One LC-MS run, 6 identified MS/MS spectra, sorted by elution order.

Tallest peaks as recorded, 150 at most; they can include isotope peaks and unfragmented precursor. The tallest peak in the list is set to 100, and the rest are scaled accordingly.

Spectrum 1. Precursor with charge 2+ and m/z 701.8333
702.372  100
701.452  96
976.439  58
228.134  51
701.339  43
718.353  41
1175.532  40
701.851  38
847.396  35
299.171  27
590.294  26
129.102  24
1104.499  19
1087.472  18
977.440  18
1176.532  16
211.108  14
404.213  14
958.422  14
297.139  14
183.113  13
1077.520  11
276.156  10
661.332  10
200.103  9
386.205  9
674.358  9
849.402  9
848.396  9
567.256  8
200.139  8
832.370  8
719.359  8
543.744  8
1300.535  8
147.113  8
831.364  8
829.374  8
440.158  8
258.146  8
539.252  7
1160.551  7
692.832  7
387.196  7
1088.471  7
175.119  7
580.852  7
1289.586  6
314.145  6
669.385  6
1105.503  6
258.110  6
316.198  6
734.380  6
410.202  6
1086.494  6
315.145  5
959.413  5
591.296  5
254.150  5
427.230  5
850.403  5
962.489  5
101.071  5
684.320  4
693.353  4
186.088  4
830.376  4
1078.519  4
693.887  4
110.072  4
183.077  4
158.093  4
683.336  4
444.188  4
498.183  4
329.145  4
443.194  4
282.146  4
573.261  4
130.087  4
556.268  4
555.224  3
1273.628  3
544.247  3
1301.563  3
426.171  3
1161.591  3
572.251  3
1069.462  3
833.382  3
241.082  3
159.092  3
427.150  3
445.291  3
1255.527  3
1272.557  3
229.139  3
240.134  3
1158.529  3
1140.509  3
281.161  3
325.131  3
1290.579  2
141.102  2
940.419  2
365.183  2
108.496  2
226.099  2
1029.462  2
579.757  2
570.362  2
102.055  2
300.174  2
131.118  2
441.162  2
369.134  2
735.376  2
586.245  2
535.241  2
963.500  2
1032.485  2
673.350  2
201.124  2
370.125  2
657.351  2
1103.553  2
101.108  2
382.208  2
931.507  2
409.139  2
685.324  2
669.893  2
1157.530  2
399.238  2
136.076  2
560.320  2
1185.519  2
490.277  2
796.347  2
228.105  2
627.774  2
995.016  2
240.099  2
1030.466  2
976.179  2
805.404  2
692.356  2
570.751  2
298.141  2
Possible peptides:
1. LNAQEEGAWQEK: 99%
Identified fragments: 147.113 [y1 +K]; 276.156 [y2 +E]; 404.213 [y3 +Q]; 590.294 [y4 +W]; 661.332 [y5 +A]; 718.353 [y6 +G]; 847.396 [y7 +E]; 976.439 [y8 +E]; 1104.499 [y9 +Q]; 1175.532 [y10 +A]; 1289.586 [y11 +N]; 228.134 [b2 +LN]; 299.171 [b3 +A]; 427.230 [b4 +Q]; 556.268 [b5 +E]; 129.102 [y1-H2O]; 130.087 [y1-NH3]; 258.146 [y2-H2O]; 386.205 [y3-H2O]; 573.261 [y4-NH3]; 958.422 [y8-H2O]; 959.413 [y8-NH3]; 1086.494 [y9-H2O]; 1087.472 [y9-NH3]; 543.744 [y9-H2O^2+]; 1157.530 [y10-H2O]; 579.757 [y10-NH3^2+]; 1272.557 [y11-NH3]; 211.108 [b2-NH3]; 281.161 [b3-H2O]; 282.146 [b3-NH3]; 410.202 [b4-NH3]; 796.347 [b8-NH3]; 200.139 [a2]; 399.238 [a4]; 692.832 [precursor-H2O^2+]; 158.093 [internal NA-CO]; 186.088 [internal NA]; 200.103 [internal AQ]; 240.099 [internal QE-H2O]; 258.110 [internal QE]; 314.145 [internal NAQ]; 315.145 [internal WQ]; 329.145 [internal AQE]; 444.188 [internal WQE]; 101.071 [imm Q]; 101.108 [imm K]; 102.055 [imm E]; 159.092 [imm W]; 229.139 [b2 isotope]; 300.174 [b3 isotope]; 544.247 [y9-H2O^2+ isotope]; 591.296 [y4 isotope]; 719.359 [y6 isotope]; 848.396 [y7 isotope]; 849.402 [y7 2nd isotope]; 850.403 [y7 3rd isotope]; 977.440 [y8 isotope]; 1088.471 [y9-NH3 isotope]; 1105.503 [y9 isotope]; 1176.532 [y10 isotope]; 1290.579 [y11 isotope]

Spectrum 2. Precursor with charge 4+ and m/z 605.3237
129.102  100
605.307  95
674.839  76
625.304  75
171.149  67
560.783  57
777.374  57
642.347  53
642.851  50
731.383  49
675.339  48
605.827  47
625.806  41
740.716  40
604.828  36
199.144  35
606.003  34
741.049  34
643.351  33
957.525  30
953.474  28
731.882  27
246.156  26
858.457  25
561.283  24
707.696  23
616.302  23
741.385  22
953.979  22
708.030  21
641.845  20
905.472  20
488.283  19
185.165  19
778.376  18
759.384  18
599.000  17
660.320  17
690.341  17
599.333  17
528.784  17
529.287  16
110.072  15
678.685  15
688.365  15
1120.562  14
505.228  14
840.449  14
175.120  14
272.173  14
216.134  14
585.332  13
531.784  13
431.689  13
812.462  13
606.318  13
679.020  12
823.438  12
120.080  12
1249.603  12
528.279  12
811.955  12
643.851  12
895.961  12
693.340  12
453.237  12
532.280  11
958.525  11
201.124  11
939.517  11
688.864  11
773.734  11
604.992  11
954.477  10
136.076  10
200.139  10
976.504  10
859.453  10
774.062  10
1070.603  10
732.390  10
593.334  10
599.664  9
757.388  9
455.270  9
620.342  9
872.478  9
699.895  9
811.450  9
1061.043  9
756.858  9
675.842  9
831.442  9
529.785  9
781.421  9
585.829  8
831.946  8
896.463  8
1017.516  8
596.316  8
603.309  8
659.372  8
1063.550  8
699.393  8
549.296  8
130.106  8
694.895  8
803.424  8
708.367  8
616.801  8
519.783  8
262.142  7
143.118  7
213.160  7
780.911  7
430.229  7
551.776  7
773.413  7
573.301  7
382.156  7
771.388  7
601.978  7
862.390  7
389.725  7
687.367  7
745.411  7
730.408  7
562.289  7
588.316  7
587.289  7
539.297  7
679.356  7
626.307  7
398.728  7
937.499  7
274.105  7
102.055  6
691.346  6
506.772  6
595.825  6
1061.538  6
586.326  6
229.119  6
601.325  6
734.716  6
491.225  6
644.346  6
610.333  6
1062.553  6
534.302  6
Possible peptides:
1. VVVSKDETVIVEGSAKSSDIEAR: 99%
Identified fragments: 175.120 [y1 +R]; 246.156 [y2 +A]; 488.283 [y4 +IE]; 603.309 [y5 +D]; 690.341 [y6 +S]; 777.374 [y7 +S]; 905.472 [y8 +K]; 453.237 [y8^2+]; 976.504 [y9 +A]; 1063.550 [y10 +S]; 1120.562 [y11 +G]; 560.783 [y11^2+]; 1249.603 [y12 +E]; 625.304 [y12^2+]; 674.839 [y13^2+ +V]; 731.383 [y14^2+ +I]; 780.911 [y15^2+ +V]; 831.442 [y16^2+ +T]; 895.961 [y17^2+ +E]; 953.474 [y18^2+ +D]; 1017.516 [y19^2+ +K]; 678.685 [y19^3+]; 1061.043 [y20^2+ +S]; 707.696 [y20^3+]; 740.716 [y21^3+ +V]; 773.734 [y22^3+ +V]; 199.144 [b2 +VV]; 858.457 [b8]; 957.525 [b9 +V]; 1070.603 [b10 +I]; 551.776 [y11-H2O^2+]; 616.302 [y12-H2O^2+]; 840.449 [b8-H2O]; 939.517 [b9-H2O]; 171.149 [a2]; 185.165 [internal VI-CO]; 200.139 [internal AK]; 201.124 [internal TV]; 213.160 [internal VI]; 216.134 [internal SK]; 229.119 [internal VE]; 274.105 [internal EGS]; 430.229 [internal VSKD]; 102.055 [imm E]; 561.283 [y11^2+ isotope]; 616.801 [y12-H2O^2+ isotope]; 625.806 [y12^2+ isotope]; 626.307 [y12^2+ 2nd isotope]; 675.339 [y13^2+ isotope]; 675.842 [y13^2+ 2nd isotope]; 679.020 [y19^3+ isotope]; 679.356 [y19^3+ 2nd isotope]; 691.346 [y6 isotope]; 708.030 [y20^3+ isotope]; 708.367 [y20^3+ 2nd isotope]; 731.882 [y14^2+ isotope]; 732.390 [y14^2+ 2nd isotope]; 741.049 [y21^3+ isotope]; 741.385 [y21^3+ 2nd isotope]; 774.062 [y22^3+ isotope]; 778.376 [y7 isotope]; 831.946 [y16^2+ isotope]; 859.453 [b8 isotope]; 896.463 [y17^2+ isotope]; 953.979 [y18^2+ isotope]; 954.477 [y18^2+ 2nd isotope]; 958.525 [b9 isotope]; 1061.538 [y20^2+ isotope]

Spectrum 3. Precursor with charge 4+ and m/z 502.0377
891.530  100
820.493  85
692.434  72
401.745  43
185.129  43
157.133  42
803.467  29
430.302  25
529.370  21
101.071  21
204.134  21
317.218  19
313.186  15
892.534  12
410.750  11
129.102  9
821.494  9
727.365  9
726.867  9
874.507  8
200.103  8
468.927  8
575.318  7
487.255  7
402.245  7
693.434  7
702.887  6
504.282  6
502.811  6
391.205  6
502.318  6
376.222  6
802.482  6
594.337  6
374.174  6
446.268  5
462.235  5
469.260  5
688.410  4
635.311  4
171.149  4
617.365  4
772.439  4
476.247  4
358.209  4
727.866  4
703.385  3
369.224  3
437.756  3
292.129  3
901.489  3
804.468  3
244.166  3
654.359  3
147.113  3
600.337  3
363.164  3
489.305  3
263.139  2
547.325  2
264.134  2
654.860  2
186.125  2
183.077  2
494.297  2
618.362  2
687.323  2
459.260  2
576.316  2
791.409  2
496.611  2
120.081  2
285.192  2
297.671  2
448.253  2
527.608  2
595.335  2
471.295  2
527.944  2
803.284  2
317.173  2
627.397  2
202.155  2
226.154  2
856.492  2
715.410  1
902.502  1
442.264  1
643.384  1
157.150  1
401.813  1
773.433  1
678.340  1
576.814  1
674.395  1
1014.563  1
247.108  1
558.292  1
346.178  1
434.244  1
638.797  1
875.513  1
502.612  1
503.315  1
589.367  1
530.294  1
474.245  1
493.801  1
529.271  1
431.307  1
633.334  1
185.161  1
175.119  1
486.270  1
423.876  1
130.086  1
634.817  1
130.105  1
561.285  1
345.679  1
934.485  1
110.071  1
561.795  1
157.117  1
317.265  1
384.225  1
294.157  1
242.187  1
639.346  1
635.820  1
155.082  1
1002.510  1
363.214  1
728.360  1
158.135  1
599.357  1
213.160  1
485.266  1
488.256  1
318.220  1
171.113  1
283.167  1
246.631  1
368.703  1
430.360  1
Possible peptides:
1. VVLLKPSFGVSTPDAYRR: 90%
Identified fragments: 175.119 [y1 +R]; 283.167 [y4^2+ +AYR]; 561.285 [y10^2+]; 634.817 [y11^2+ +F]; 678.340 [y12^2+ +S]; 726.867 [y13^2+ +P]; 527.608 [y14^3+ +K]; 471.295 [b9^2+]; 474.245 [y8-H2O^2+]; 317.218 [b6-NH3^2+]; 171.149 [a2]; 120.081 [imm F]; 527.944 [y14^3+ isotope]; 727.365 [y13^2+ isotope]; 727.866 [y13^2+ 2nd isotope]
Likely co-fragmented peptide: IAQYVLLGK/2 at m/z 502.81, with 147.113 [y1]; 185.129 [b2]; 204.134 [y2]; 313.186 [b3]; 430.302 [y4]; 476.247 [b4]; 529.370 [y5]; 575.318 [b5]; 692.434 [y6]; 820.493 [y7]; 891.530 [y8]

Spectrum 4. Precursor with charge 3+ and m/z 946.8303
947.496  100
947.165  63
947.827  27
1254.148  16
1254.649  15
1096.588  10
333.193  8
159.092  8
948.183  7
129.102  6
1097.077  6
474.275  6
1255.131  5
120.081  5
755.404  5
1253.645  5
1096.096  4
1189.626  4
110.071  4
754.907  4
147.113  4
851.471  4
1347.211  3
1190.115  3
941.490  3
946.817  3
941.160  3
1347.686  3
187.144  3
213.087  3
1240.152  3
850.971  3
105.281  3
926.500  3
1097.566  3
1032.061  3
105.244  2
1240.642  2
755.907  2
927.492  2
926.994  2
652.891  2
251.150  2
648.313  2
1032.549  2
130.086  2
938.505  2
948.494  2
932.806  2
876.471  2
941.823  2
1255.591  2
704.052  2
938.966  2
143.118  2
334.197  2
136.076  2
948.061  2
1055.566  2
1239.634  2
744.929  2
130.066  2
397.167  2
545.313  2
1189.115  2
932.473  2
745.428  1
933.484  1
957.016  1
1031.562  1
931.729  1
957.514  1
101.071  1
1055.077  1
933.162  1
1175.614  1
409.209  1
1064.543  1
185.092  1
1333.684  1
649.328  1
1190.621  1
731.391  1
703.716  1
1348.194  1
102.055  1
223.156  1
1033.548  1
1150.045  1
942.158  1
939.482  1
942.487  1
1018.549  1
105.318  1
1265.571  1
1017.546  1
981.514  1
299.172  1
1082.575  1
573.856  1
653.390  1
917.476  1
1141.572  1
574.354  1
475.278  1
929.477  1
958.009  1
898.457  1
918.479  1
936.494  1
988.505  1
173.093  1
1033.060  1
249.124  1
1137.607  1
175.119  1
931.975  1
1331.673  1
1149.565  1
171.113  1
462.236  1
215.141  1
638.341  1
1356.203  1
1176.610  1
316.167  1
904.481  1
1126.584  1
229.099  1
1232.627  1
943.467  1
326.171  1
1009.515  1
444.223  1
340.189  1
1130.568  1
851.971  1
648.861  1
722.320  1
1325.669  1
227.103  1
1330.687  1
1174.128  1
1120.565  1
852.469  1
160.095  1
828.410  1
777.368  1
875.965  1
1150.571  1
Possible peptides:
1. TALSCPVRQALRPDLETPIEWEWK: 90%
Identified fragments: 147.113 [y1 +K]; 333.193 [y2 +W]; 462.236 [y3 +E]; 648.313 [y4 +W]; 777.368 [y5 +E]; 1330.687 [y10]; 1333.684 [y22^2+]; 173.093 [b2 +TA]; 648.861 [b12^2+]; 754.907 [b14^2+ +PD]; 875.965 [b16^2+ +LE]; 926.500 [b17^2+ +T]; 1031.562 [b19^2+ +PI]; 1096.096 [b20^2+ +E]; 1189.115 [b21^2+ +W]; 1253.645 [b22^2+ +E]; 129.102 [y1-H2O]; 130.086 [y1-NH3]; 316.167 [y2-NH3]; 444.223 [y3-H2O]; 938.505 [b9-H2O]; 939.482 [b9-NH3]; 1009.515 [b10-H2O]; 917.476 [b17-H2O^2+]; 941.160 [precursor-NH3^3+]; 326.171 [internal PDL]; 340.189 [internal PIE]; 101.071 [imm Q]; 102.055 [imm E]; 159.092 [imm W]; 160.095 [imm W isotope]; 334.197 [y2 isotope]; 755.404 [b14^2+ isotope]; 755.907 [b14^2+ 2nd isotope]; 926.994 [b17^2+ isotope]; 927.492 [b17^2+ 2nd isotope]; 941.490 [precursor-NH3^3+ isotope]; 941.823 [precursor-NH3^3+ 2nd isotope]; 942.158 [precursor-NH3^3+ 3rd isotope]; 1032.061 [b19^2+ isotope]; 1096.588 [b20^2+ isotope]; 1189.626 [b21^2+ isotope]

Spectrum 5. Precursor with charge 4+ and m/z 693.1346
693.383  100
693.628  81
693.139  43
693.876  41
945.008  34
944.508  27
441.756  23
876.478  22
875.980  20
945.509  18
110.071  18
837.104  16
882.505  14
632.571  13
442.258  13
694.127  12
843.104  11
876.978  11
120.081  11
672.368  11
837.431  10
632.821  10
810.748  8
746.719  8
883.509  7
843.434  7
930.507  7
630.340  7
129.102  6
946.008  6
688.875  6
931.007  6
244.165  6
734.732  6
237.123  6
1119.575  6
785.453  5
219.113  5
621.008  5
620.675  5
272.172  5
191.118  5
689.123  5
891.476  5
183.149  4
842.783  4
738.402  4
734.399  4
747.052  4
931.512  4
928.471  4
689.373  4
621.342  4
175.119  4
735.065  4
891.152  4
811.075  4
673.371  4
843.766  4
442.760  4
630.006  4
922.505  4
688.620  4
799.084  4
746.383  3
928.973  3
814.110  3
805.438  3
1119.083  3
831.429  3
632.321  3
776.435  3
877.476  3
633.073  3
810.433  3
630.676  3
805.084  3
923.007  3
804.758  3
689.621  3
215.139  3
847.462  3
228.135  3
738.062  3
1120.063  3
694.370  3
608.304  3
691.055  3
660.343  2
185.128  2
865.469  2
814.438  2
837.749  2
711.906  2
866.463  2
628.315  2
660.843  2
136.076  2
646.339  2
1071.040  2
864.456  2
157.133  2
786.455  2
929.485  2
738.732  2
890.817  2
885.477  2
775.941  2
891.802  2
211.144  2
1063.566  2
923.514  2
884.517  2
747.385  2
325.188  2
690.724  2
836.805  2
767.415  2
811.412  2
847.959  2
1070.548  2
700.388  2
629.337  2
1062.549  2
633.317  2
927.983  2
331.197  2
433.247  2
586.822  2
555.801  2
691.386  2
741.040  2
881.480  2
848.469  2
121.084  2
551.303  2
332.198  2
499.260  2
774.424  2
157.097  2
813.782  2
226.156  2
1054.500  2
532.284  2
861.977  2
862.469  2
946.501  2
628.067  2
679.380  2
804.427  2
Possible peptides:
1. VGAIIDGLRERIEEAAGHPLNLNSPK: 99%
Identified fragments: 244.165 [y2 +PK]; 331.197 [y3 +S]; 672.368 [y6 +NLN]; 785.453 [y7 +L]; 882.505 [y8 +P]; 441.756 [y8^2+]; 734.399 [y20^3+]; 810.433 [y22^3+ +ID]; 890.817 [y25^3+ +GAI]; 157.097 [b2 +VG]; 228.135 [b3 +A]; 711.906 [b13^2+]; 776.435 [b14^2+ +E]; 847.462 [b16^2+ +AA]; 875.980 [b17^2+ +G]; 944.508 [b18^2+ +H]; 630.006 [b18^3+]; 738.062 [b21^3+ +PLN]; 813.782 [b23^3+ +LN]; 842.783 [b24^3+ +S]; 226.156 [y2-H2O]; 865.469 [y8-NH3]; 433.247 [y8-NH3^2+]; 864.456 [y16-H2O^2+]; 1063.566 [y19-H2O^2+]; 767.415 [b14-H2O^2+]; 129.102 [a2]; 688.620 [precursor-H2O^4+]; 688.875 [precursor-NH3^4+]; 157.133 [internal AI-CO]; 183.149 [internal PL-CO]; 185.128 [internal AI]; 211.144 [internal PL]; 325.188 [internal PLN]; 110.071 [imm H]; 442.258 [y8^2+ isotope]; 442.760 [y8^2+ 2nd isotope]; 630.340 [b18^3+ isotope]; 630.676 [b18^3+ 2nd isotope]; 673.371 [y6 isotope]; 689.123 [precursor-NH3^4+ isotope]; 689.373 [precursor-NH3^4+ 2nd isotope]; 689.621 [precursor-NH3^4+ 3rd isotope]; 734.732 [y20^3+ isotope]; 735.065 [y20^3+ 2nd isotope]; 738.402 [b21^3+ isotope]; 738.732 [b21^3+ 2nd isotope]; 786.455 [y7 isotope]; 814.110 [b23^3+ isotope]; 814.438 [b23^3+ 2nd isotope]; 847.959 [b16^2+ isotope]; 876.478 [b17^2+ isotope]; 876.978 [b17^2+ 2nd isotope]; 877.476 [b17^2+ 3rd isotope]; 883.509 [y8 isotope]; 884.517 [y8 2nd isotope]; 891.152 [y25^3+ isotope]; 945.008 [b18^2+ isotope]; 945.509 [b18^2+ 2nd isotope]; 946.008 [b18^2+ 3rd isotope]

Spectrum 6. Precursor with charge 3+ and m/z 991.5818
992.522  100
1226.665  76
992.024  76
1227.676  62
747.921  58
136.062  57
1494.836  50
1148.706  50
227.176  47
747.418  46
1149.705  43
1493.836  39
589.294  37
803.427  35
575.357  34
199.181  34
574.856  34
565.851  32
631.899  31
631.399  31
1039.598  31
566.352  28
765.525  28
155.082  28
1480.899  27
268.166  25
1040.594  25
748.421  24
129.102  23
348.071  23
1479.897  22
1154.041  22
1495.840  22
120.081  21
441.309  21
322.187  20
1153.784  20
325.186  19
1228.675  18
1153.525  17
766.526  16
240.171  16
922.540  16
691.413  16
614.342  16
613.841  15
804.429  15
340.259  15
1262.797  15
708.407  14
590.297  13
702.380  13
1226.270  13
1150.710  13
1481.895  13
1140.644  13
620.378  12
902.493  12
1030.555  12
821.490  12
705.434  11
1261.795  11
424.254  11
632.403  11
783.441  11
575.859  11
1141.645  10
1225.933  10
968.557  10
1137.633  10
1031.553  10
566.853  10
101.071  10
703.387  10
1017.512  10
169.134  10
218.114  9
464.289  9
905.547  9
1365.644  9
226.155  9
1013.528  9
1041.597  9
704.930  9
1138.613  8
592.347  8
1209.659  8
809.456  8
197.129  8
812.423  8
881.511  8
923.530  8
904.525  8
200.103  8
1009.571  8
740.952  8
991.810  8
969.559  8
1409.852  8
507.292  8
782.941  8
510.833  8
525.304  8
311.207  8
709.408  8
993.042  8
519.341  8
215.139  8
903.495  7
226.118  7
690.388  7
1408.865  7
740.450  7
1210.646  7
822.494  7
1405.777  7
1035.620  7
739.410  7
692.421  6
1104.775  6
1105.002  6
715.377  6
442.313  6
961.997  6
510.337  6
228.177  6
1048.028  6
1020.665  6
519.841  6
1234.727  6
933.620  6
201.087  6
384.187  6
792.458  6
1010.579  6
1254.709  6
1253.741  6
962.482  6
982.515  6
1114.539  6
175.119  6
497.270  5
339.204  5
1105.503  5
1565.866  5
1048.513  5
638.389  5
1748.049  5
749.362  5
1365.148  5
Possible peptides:
1. IIITPKVPASQIFAPGLPVQVTIKDQQA: 99%
Identified fragments: 218.114 [y2 +QA]; 589.294 [y5 +KDQ]; 702.380 [y6 +I]; 803.427 [y7 +T]; 902.493 [y8 +V]; 1030.555 [y9 +Q]; 1226.665 [y11 +PV]; 613.841 [y11^2+]; 1493.836 [y14 +PGL]; 747.418 [y14^2+]; 782.941 [y15^2+ +A]; 227.176 [b2 +II]; 340.259 [b3 +I]; 441.309 [b4 +T]; 765.525 [b7 +PKV]; 933.620 [b9 +PA]; 510.833 [b10^2+ +S]; 1148.706 [b11 +Q]; 574.856 [b11^2+]; 1261.795 [b12 +I]; 631.399 [b12^2+]; 1408.865 [b13 +F]; 704.930 [b13^2+]; 1479.897 [b14 +A]; 740.450 [b14^2+]; 200.103 [y2-H2O]; 201.087 [y2-NH3]; 1013.528 [y9-NH3]; 1209.659 [y11-NH3]; 690.388 [y13-NH3^2+]; 565.851 [b11-H2O^2+]; 199.181 [a2]; 155.082 [internal PG]; 169.134 [internal VP-CO]; 197.129 [internal VP]; 215.139 [internal IT]; 226.118 [internal APG]; 226.155 [internal PK]; 268.166 [internal VPA]; 325.186 [internal PVQ]; 339.204 [internal APGL]; 384.187 [internal PASQ]; 424.254 [internal PVQV]; 464.289 [internal PGLPV]; 497.270 [internal PASQI]; 525.304 [internal PVQVT]; 592.347 [internal PGLPVQ]; 638.389 [internal PVQVTI]; 101.071 [imm Q]; 120.081 [imm F]; 228.177 [b2 isotope]; 442.313 [b4 isotope]; 566.352 [b11-H2O^2+ isotope]; 566.853 [b11-H2O^2+ 2nd isotope]; 575.357 [b11^2+ isotope]; 575.859 [b11^2+ 2nd isotope]; 590.297 [y5 isotope]; 614.342 [y11^2+ isotope]; 631.899 [b12^2+ isotope]; 632.403 [b12^2+ 2nd isotope]; 703.387 [y6 isotope]; 705.434 [b13^2+ isotope]; 740.952 [b14^2+ isotope]; 747.921 [y14^2+ isotope]; 748.421 [y14^2+ 2nd isotope]; 766.526 [b7 isotope]; 783.441 [y15^2+ isotope]; 804.429 [y7 isotope]; 903.495 [y8 isotope]; 1031.553 [y9 isotope]; 1149.705 [b11 isotope]; 1150.710 [b11 2nd isotope]; 1227.676 [y11 isotope]; 1228.675 [y11 2nd isotope]; 1262.797 [b12 isotope]; 1480.899 [b14 isotope]; 1481.895 [b14 2nd isotope]; 1494.836 [y14 isotope]; 1495.840 [y14 2nd isotope]

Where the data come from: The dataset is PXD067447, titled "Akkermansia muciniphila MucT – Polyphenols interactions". Material from Akkermansia muciniphila ATCC BAA-835 was analysed. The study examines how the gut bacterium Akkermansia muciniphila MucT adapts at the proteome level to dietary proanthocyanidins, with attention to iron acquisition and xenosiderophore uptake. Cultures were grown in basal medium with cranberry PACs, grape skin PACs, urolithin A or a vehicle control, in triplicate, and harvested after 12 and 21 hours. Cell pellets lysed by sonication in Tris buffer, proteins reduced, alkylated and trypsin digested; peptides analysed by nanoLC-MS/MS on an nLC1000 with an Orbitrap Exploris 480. Recorded for this sample: strain: MucT (ATCC BAA-835); material: cells; medium: basal medium; treatment: vehicle control; time: 21 h. Enzyme used for proteolysis: trypsin. Peptides were fragmented with HCD and the spectra were recorded on Orbitrap Exploris 480.